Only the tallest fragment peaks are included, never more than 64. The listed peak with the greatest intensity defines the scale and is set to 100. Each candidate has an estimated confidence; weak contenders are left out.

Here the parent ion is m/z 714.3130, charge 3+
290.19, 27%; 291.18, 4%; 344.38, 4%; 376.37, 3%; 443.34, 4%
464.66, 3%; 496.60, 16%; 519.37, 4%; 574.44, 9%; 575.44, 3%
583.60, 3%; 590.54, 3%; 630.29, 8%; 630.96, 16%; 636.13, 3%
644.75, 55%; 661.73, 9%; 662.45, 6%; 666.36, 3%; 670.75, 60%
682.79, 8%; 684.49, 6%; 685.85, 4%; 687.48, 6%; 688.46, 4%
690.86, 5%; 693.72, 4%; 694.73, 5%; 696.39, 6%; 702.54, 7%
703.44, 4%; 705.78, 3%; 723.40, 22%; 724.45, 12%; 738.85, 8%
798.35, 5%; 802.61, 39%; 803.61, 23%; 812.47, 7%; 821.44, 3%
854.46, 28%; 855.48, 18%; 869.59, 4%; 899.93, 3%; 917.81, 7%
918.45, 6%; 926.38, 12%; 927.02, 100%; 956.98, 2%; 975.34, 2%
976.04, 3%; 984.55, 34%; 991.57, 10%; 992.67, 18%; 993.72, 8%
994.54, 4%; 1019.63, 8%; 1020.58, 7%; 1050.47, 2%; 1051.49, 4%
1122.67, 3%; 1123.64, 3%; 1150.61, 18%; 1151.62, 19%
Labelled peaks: y(2) +DR = 290.19, y(4) +ND = 519.37, y(5) +F = 666.36, y(6) +G = 723.40, y(7) +M = 854.46, y(8)^2 +H = 496.60, y(10)^2 +GM = 590.54, y(11)^2 +C(cam) = 670.75, b(1) +(tmt)-N = 344.38, b(2) +V = 443.34, b(3) +M = 574.44, b(4) +L = 687.48, b(5) +D = 802.61, b(7) +C(cam)G = 1019.63, b(8) +M = 1150.61, b(9)^2 +H = 644.75, b(14)^2 = 926.38, y(8) or a(7) = 991.57, b(3)+i = 575.44, b(4)+i = 688.46, y(6)+i = 724.45, b(5)+i = 803.61, y(7)+i = 855.48
Suggested sequence: (tmt)-NVMLDC(cam)GMHMGFNDDR [high]
Elemental formula: C84[13C]4H138N25[15N]O28S4
Calculated monoisotopic mass: 2139.9161 Da
Mass error: +0.5 ppm
Bond coverage: 13 of 15
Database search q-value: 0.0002
Precursor neutral mass: 2139.917 Da

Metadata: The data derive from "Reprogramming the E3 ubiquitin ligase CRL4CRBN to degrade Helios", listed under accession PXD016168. The sample under study is from Homo sapiens. The sample: run type: fraction series; strain: Jurkat; material: cells; health: T-cell acute lymphoblastic leukemia cell line; time: 4 hours; tmt channels: vehicle (DMSO) x3, ALV1 1 µM, ALV2 1 µM; fraction: 18. Peptides were produced with trypsin as the protease. Peptides were fragmented with CID and the spectra were recorded on Orbitrap Fusion Lumos. Low-resolution MS/MS; allow 0.5 m/z on fragment masses.